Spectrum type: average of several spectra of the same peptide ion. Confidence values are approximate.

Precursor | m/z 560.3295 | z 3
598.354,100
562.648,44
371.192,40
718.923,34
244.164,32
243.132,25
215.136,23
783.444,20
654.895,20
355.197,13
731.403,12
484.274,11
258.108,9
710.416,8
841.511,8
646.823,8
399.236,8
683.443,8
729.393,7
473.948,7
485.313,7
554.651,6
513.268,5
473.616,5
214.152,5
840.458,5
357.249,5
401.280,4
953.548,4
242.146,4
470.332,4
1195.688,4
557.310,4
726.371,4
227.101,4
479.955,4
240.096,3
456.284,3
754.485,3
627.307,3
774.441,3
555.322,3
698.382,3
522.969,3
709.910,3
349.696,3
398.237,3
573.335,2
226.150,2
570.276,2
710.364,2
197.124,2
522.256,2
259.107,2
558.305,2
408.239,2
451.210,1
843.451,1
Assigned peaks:
m/z 244.164: y2
m/z 357.249: y3
m/z 470.332: y4
m/z 683.443: y7
m/z 754.485: y8
m/z 841.511: y9
m/z 485.313: y10^2
m/z 1195.688: y12
m/z 598.354: y12^2
m/z 654.895: y13^2
m/z 718.923: y14^2
m/z 783.444: y15^2
m/z 243.132: b2
m/z 371.192: b3
m/z 484.274: b4
m/z 710.364: b6
m/z 226.150: y2-H2O
m/z 710.416: y14-NH3^2
m/z 774.441: y15-H2O^2
m/z 215.136: a2
m/z 456.284: a4
m/z 554.651: prec-NH3^3
m/z 214.152: int QI-CO
m/z 227.101: int PE
m/z 240.096: int EQ-H2O
m/z 242.146: int QI
m/z 258.108: int EQ
m/z 355.197: int PEK
m/z 513.268: int PEKSA
m/z 259.107: int EQ isotope
Sequence: LEQIPEKSAGGVLLPK 0.99
Modified residues: none | Theoretical neutral mass: 1677.9665 Da | Cleavages seen: 11 of 15 | Residues whose order the peaks leave open: P5-E6, G10-V12, P15-K16

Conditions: The sample analysed here came from Zea mays. The experiment used CID for fragmentation.